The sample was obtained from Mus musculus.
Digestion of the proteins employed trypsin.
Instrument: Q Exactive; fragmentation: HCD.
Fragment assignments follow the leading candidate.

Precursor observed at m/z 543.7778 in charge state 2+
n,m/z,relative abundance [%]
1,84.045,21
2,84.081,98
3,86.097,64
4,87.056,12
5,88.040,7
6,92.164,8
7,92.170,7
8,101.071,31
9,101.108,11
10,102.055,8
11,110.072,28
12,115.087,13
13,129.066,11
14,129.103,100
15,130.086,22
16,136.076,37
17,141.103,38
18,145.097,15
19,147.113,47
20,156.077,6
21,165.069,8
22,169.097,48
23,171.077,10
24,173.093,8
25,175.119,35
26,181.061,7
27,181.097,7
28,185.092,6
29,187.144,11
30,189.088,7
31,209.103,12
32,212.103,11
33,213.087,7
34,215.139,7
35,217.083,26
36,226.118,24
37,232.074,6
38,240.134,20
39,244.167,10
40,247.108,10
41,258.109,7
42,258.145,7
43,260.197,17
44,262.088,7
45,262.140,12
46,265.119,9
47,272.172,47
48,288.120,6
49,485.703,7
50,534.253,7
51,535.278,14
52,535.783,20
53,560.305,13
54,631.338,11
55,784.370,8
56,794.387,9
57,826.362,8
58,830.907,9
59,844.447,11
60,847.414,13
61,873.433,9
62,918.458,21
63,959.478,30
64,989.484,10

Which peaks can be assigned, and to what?
y1 147.113 | y6 560.305 | y7 631.338 | y9 847.414 | y10 918.458 | y11 989.484 | b2 169.097 | b3 240.134 | y1-H2O 129.103 | y1-NH3 130.086 | a2 141.103 | internal ASE 288.120 | E-H2O immonium 84.045 | K-NH3 immonium 84.081 | K immonium 101.108 | E immonium 102.055

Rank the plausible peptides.
PAASEAPSSAAK (prob. 99%)